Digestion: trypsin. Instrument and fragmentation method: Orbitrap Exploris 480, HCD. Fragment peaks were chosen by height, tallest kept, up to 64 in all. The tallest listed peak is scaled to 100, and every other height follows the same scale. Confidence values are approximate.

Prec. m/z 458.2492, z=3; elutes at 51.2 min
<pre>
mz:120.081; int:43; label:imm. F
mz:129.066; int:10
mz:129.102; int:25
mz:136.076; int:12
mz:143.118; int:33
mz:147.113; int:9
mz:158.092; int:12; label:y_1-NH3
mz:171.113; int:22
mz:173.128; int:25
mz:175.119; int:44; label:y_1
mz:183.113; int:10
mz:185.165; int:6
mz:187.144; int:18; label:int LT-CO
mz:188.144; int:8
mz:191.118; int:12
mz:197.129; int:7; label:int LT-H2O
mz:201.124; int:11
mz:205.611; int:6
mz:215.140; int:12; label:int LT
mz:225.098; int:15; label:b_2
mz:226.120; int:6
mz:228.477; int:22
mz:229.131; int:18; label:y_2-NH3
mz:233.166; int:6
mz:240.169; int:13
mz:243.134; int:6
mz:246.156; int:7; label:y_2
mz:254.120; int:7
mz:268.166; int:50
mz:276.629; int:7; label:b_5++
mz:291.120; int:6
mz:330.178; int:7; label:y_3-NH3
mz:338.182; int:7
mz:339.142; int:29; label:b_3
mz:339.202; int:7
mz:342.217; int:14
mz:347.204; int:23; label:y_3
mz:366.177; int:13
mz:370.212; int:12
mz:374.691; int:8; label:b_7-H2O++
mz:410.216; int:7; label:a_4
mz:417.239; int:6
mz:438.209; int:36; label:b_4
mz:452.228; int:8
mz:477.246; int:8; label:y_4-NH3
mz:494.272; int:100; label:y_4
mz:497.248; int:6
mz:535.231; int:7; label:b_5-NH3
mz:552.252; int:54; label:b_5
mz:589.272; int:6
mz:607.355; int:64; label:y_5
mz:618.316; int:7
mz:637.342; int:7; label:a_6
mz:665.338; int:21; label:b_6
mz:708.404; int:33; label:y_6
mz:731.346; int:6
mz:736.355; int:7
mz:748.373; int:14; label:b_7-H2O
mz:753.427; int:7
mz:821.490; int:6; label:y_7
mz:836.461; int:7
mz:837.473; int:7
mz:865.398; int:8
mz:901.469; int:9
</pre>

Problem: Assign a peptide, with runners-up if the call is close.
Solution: HSNVNLTIFTAR (0.99)